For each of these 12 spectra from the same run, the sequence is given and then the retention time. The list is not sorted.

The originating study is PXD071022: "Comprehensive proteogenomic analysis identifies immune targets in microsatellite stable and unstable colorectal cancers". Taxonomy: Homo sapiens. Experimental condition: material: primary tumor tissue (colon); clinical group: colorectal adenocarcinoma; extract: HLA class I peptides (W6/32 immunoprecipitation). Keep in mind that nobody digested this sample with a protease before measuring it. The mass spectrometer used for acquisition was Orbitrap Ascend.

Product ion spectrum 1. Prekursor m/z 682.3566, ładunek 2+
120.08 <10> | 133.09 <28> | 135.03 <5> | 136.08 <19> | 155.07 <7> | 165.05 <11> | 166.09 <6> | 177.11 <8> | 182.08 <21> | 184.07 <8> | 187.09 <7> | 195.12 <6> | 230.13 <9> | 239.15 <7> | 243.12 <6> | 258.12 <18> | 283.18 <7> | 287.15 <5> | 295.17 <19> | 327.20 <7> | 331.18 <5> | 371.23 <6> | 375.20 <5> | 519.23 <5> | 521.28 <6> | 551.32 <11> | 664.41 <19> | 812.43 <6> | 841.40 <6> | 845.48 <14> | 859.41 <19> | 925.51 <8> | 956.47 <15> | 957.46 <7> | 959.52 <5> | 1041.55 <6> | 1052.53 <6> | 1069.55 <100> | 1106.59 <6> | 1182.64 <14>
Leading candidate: AWFNPKDPILY
Certainty: 0.99
Ion assignments: {"y1": 182.08, "y2": 295.17, "y7": 845.48, "y8": 959.52, "y9": 1106.59, "b2": 258.12, "b4": 519.23, "b7": 859.41, "b8": 956.47, "b9": 1069.55, "b10": 1182.64, "b7-H2O": 841.40, "b9-NH3": 1052.53, "a2": 230.13, "a9": 1041.55, "int PKDPI": 551.32, "int PKDPIL": 664.41, "imm(F)": 120.08, "imm(Y)": 136.08}
Eluted at 106.7 min

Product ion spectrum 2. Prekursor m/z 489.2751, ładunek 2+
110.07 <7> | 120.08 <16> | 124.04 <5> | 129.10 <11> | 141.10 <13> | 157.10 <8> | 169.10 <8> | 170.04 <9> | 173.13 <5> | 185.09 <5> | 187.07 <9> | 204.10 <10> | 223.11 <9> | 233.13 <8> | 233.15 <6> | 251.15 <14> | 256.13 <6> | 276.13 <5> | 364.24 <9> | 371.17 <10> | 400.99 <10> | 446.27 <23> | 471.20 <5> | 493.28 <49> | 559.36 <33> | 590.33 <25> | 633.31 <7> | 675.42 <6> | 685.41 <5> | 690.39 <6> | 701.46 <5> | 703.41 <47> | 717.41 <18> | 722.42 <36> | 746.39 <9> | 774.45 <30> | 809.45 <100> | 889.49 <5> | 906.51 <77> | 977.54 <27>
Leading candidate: APSYLARSL
Certainty: 0.98
Ion assignments: {"y4": 446.27, "y5": 559.36, "y6": 722.42, "y7": 809.45, "y8": 906.51, "b2": 169.10, "b3": 256.13, "y8-NH3": 889.49, "a2": 141.10, "parent": 977.54, "int PS-CO": 157.10, "int PS": 185.09}
Likely co-fragmented peptide: HLIEPLANA, 2+, precursor 489.27. Ions: y2 204.10, b2 251.15, b3 364.24, b4 493.28, b5 590.33, b6 703.41, b7 774.45
Eluted at 63.7 min

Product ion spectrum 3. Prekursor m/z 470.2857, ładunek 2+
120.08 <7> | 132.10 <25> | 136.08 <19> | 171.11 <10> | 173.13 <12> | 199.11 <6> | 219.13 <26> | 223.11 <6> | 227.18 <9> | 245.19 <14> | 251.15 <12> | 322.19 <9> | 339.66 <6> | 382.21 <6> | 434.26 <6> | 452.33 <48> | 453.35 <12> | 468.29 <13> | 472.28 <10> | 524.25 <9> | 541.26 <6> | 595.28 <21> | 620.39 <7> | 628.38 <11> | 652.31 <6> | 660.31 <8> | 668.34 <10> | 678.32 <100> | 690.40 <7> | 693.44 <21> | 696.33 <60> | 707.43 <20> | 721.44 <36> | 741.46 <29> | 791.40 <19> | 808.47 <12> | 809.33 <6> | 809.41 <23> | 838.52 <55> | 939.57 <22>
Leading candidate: TPLRPGVSI
Certainty: 0.99
Ion assignments: {"y1": 132.10, "y2": 219.13, "y5": 472.28, "y6": 628.38, "y7": 741.46, "y8": 838.52, "b2": 199.11, "b4": 468.29, "b7": 721.44, "b8": 808.47, "a2": 171.11, "a7": 693.44, "int PLRPGV": 620.39}
Eluted at 59.5 min

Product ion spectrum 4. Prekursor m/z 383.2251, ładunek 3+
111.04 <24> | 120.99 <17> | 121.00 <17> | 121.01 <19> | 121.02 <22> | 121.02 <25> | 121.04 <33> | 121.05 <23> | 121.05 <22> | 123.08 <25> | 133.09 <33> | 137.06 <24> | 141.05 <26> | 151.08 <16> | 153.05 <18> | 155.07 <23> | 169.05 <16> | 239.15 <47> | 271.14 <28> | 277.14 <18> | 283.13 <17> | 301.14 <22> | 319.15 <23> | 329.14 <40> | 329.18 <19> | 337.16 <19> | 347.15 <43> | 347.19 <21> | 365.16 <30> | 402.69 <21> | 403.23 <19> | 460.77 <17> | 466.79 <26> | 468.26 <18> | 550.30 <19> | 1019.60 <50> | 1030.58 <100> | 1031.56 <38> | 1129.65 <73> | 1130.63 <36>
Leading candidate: QSLRLFREV
Certainty: 0.99
Ion assignments: {"y3": 403.23, "y4": 550.30, "y7^2": 466.79, "y8": 1019.60, "b8": 1030.58, "b4-NH3": 468.26}
Eluted at 71.8 min

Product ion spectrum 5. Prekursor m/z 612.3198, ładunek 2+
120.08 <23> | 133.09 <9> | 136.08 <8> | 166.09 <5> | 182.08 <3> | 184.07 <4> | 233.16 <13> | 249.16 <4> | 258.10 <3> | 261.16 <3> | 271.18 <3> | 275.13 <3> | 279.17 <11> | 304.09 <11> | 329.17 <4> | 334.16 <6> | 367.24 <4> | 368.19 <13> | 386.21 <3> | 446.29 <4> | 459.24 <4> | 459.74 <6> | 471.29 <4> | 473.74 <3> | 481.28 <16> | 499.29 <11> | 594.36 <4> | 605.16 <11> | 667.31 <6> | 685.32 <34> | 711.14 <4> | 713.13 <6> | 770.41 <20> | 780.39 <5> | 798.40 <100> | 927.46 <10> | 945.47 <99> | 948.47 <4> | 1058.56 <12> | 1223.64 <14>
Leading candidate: HHHSSVIFIF
Certainty: 0.99
Ion assignments: {"y1": 166.09, "y2": 279.17, "b2": 275.13, "b6": 685.32, "b7": 798.40, "b8": 945.47, "b9": 1058.56, "y2-H2O": 261.16, "b6-H2O": 667.31, "b6-H2O^2": 334.16, "b7-H2O": 780.39, "b8-H2O": 927.46, "a7": 770.41, "parent": 1223.64, "imm(F)": 120.08}
Eluted at 90.2 min

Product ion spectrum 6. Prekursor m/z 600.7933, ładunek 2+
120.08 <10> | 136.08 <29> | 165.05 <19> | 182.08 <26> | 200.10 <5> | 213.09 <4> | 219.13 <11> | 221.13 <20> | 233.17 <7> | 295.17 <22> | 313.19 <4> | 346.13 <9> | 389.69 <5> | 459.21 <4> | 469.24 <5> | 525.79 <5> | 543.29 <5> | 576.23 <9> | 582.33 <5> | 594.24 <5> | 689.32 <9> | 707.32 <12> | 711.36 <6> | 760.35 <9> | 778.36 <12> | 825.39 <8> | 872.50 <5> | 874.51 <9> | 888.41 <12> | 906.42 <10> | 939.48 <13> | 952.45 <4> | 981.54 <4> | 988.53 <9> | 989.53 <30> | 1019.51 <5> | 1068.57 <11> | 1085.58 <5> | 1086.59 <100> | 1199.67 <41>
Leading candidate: TFSEELAQLY
Certainty: 0.99
Ion assignments: {"y1": 182.08, "y2": 295.17, "b5": 594.24, "b6": 707.32, "b7": 778.36, "b8": 906.42, "b9": 1019.51, "b5-H2O": 576.23, "b6-H2O": 689.32, "b7-H2O": 760.35, "b8-H2O": 888.41, "a2": 221.13, "int LAQ": 313.19, "int SEE": 346.13, "int SEEL": 459.21, "imm(F)": 120.08, "imm(Y)": 136.08}
Eluted at 109.4 min

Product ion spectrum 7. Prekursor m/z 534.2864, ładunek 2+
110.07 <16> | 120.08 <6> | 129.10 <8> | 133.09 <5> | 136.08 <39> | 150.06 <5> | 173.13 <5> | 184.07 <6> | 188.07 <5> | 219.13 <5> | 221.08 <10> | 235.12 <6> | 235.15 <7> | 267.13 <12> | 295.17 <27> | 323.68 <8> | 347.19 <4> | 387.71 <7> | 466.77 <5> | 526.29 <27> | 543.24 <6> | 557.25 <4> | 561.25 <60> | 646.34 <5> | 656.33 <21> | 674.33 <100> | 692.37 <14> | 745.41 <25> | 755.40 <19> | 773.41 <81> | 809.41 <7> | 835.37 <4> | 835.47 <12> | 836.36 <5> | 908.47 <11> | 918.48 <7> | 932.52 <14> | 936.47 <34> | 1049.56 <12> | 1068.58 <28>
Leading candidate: HTQGHLVYL
Certainty: 0.99
Ion assignments: {"y2": 295.17, "b5": 561.25, "b6": 674.33, "b7": 773.41, "b8": 936.47, "b5-H2O": 543.24, "b6-H2O": 656.33, "a6": 646.34, "a7": 745.41, "a8": 908.47, "imm(H)": 110.07, "imm(Y)": 136.08}
Eluted at 55.4 min

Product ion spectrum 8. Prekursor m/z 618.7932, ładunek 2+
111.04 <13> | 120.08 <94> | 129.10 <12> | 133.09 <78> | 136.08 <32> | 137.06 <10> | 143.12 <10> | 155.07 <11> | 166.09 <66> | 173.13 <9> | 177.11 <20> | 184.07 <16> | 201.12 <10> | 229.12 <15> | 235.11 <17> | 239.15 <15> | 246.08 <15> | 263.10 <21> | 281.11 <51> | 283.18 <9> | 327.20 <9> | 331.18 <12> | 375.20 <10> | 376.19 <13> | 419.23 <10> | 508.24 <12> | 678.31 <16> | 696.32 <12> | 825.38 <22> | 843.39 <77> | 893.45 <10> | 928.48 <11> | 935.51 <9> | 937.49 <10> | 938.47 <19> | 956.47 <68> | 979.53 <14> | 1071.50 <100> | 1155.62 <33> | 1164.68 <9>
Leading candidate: KTYDTSFLDF
Certainty: 0.99
Ion assignments: {"y1": 166.09, "y2": 281.11, "b4": 508.24, "b6": 696.32, "b7": 843.39, "b8": 956.47, "b9": 1071.50, "y2-H2O": 263.10, "b3-H2O": 375.20, "b3-NH3": 376.19, "b6-H2O": 678.31, "b7-H2O": 825.38, "b8-H2O": 938.47, "a8": 928.48, "int LD-CO": 201.12, "int LD": 229.12, "int SF": 235.11, "imm(F)": 120.08, "imm(Y)": 136.08}
Eluted at 102.9 min

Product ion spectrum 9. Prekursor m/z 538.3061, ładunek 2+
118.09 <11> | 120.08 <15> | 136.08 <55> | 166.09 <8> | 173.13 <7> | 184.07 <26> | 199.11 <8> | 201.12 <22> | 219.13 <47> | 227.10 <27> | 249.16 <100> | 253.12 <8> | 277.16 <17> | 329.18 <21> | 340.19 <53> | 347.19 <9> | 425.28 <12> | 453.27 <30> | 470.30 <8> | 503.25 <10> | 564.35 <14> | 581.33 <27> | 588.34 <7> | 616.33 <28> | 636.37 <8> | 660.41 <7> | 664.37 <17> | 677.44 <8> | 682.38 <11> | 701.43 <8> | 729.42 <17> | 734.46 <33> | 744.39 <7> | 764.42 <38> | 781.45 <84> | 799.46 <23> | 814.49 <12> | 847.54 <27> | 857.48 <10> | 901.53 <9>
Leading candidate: YLPELLQTV
Certainty: 0.99
Ion assignments: {"y1": 118.09, "y2": 219.13, "y3": 347.19, "y7": 799.46, "b2": 277.16, "b4": 503.25, "b5": 616.33, "b6": 729.42, "b7": 857.48, "y2-H2O": 201.12, "y3-H2O": 329.18, "y7-H2O": 781.45, "a2": 249.16, "a5": 588.34, "a6": 701.43, "int PE-CO": 199.11, "int PE": 227.10, "int LPE": 340.19, "int LPEL": 453.27, "int PELLQ": 581.33, "int PELLQT": 682.38, "imm(Y)": 136.08}
Eluted at 112.0 min

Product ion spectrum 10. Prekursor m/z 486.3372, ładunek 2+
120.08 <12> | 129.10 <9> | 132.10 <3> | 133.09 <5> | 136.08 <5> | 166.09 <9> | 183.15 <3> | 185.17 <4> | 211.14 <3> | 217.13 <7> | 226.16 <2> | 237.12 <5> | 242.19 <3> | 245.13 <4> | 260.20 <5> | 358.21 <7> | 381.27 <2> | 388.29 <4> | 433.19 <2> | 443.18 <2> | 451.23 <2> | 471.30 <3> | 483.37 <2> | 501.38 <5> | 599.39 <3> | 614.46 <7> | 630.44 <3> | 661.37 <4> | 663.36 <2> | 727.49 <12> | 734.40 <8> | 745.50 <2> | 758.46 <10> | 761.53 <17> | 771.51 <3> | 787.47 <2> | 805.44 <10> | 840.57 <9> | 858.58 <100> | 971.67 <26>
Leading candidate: IPFLLKKL
Certainty: 0.99
Ion assignments: {"y1": 132.10, "y2": 260.20, "y3": 388.29, "y4": 501.38, "y5": 614.46, "y6": 761.53, "y6^2": 381.27, "y7": 858.58, "b2": 211.14, "b3": 358.21, "b4": 471.30, "b7": 840.57, "y2-H2O": 242.19, "y4-H2O": 483.37, "a2": 183.15, "parent": 971.67, "int PF-CO": 217.13, "int PF": 245.13, "int PFLLK": 599.39, "int PFLLKK": 727.49, "imm(F)": 120.08}
Eluted at 90.4 min

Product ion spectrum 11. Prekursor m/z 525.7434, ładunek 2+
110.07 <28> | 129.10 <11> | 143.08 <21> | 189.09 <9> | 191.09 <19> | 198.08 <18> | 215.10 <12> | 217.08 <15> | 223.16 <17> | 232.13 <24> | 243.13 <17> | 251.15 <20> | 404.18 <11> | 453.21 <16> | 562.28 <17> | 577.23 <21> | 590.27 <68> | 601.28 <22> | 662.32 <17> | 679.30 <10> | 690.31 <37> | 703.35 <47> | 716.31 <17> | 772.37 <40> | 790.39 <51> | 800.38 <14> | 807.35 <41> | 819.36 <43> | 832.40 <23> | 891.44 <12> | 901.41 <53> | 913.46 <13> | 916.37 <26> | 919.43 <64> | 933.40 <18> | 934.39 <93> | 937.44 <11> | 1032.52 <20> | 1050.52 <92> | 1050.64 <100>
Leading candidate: SMKDDLENV
Certainty: 0.99
Ion assignments: {"y2": 232.13, "y7": 832.40, "b5": 577.23, "b6": 690.31, "b7": 819.36, "b8": 933.40, "y2-NH3": 215.10, "b8-NH3": 916.37, "a2": 191.09, "a6": 662.32}
Likely co-fragmented peptide: HLSDHLSEL, 2+, precursor 525.76. Ions: b2 251.15, b4 453.21, b5 590.27, b6 703.35, b7 790.39, y7 800.38, y8 913.46, b8 919.43
Eluted at 56.0 min

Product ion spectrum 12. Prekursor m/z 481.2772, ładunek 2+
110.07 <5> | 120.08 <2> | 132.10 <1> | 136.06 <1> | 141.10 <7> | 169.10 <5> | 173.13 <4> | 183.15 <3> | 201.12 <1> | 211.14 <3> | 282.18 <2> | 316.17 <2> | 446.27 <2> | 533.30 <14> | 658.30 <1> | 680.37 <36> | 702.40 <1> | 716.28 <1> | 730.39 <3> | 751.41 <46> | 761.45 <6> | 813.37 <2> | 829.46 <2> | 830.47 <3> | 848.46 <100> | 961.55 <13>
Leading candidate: IPAFSSRAL
Certainty: 0.99
Ion assignments: {"y1": 132.10, "y4": 446.27, "y5": 533.30, "y6": 680.37, "y7": 751.41, "y8": 848.46, "b2": 211.14, "b3": 282.18, "a2": 183.15, "parent": 961.55, "int PA-CO": 141.10, "int PA": 169.10, "int PAF": 316.17, "imm(F)": 120.08}
Eluted at 70.6 min